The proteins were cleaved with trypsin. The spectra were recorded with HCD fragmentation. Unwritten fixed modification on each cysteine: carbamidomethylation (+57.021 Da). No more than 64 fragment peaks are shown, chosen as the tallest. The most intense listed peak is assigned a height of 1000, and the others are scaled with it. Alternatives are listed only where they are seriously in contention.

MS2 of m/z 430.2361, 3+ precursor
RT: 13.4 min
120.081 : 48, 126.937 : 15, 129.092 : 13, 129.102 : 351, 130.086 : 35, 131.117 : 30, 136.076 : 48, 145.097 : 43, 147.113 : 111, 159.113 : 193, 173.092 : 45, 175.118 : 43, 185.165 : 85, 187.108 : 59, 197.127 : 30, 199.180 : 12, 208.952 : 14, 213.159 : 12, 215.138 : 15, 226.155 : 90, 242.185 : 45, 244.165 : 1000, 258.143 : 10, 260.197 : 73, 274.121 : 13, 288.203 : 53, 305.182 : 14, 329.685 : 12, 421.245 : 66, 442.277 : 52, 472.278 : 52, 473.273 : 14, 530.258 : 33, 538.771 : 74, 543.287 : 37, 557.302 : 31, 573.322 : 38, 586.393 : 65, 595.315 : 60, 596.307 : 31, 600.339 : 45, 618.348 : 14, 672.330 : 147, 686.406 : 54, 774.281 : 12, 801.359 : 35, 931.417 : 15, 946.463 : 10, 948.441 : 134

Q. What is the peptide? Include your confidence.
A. VLKFEENGQPK, 0.99

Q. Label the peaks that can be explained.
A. 147.113 (y1 +K) | 244.165 (y2 +P) | 543.287 (y5 +NGQ) | 672.330 (y6 +E) | 948.441 (y8 +FE) | 538.771 (y9^2 +K) | 595.315 (y10^2 +L) | 213.159 (b2 +VL) | 129.102 (y1-H2O) | 130.086 (y1-NH3) | 226.155 (y2-H2O) | 931.417 (y8-NH3) | 530.258 (y9-NH3^2) | 600.339 (b5-NH3) | 185.165 (a2) | 242.185 (internal-LK) | 120.081 (imm(F))

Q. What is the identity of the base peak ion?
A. m/z 244.165 = y2; the last 2 residues (PK), charge 1+.

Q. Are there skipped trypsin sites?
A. The number of missed sites is 1: after K3.